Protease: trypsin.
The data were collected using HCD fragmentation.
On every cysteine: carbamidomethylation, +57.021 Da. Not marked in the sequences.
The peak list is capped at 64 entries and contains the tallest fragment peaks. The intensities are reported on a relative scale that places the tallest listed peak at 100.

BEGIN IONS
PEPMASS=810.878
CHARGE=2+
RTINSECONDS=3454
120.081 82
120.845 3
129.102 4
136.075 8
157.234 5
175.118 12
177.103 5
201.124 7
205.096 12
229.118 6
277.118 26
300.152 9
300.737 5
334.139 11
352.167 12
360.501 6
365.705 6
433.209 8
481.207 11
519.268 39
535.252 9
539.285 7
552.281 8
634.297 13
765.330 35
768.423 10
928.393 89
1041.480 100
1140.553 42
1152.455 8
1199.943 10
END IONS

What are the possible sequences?
- FGFEVLYMDSWAR, 0.99

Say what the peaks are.
120.081 [Imm-F] | 136.075 [Imm-Y] | 175.118 [y(1)] | 177.103 [a(2)] | 201.124 [internal EV-CO] | 205.096 [b(2)] | 229.118 [internal EV] | 277.118 [internal FE] | 334.139 [internal GFE] | 352.167 [b(3)] | 433.209 [internal GFEV] | 481.207 [b(4)] | 519.268 [y(4)] | 634.297 [y(5)] | 765.330 [y(6)] | 928.393 [y(7)] | 1041.480 [y(8)] | 1140.553 [y(9)]